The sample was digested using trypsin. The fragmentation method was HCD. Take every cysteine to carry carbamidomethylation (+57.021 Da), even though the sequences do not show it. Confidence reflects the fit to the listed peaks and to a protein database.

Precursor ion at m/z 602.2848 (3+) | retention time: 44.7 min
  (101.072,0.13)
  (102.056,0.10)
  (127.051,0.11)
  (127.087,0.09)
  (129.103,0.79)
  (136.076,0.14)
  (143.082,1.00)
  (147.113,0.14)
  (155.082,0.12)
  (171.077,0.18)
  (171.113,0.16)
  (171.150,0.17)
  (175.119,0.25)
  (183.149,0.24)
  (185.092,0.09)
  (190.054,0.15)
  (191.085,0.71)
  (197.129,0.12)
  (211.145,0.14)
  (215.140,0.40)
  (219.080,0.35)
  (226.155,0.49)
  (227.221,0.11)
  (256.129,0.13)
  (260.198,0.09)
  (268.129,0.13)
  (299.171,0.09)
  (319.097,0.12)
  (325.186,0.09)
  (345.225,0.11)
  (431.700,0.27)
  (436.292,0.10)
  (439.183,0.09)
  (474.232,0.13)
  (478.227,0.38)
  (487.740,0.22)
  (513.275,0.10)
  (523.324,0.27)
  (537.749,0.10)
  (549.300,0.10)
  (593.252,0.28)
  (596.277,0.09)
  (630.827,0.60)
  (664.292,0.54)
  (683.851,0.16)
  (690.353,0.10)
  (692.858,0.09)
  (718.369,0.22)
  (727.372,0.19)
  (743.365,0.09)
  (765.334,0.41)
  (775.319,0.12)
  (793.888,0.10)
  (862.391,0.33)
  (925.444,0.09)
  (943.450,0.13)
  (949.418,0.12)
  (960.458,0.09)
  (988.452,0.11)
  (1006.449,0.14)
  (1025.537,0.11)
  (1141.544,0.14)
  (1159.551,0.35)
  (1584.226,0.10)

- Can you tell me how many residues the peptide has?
  17 amino acid residues.

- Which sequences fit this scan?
  SMSDPKPLSPTADESSR
Posterior probability: 0.99

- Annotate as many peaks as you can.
  175.119 → y1
478.227 → y4
593.252 → y5
664.292 → y6
765.334 → y7
862.391 → y8
431.700 → y8++
949.418 → y9
1159.551 → y11
692.858 → y13++
793.888 → y15++
219.080 → b2
943.450 → b9
1141.544 → b11
683.851 → y13-H2O++
925.444 → b9-H2O
191.085 → a2
596.277 → precursor-H2O+++
436.292 → internal PKPL
523.324 → internal PKPLS
102.056 → immonium E

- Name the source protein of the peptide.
  Protein piccolo (PCLO, Q9Y6V0), residues 3678 to 3694.

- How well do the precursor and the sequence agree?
  From the calculated m/z, 602.2842, an error of +0.9 ppm follows.

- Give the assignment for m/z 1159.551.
  Ion y11 is the peak at m/z 1159.551: the last 11 residues (PLSPTADESSR), charge 1+.

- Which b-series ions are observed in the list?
  b2, b9 and b11.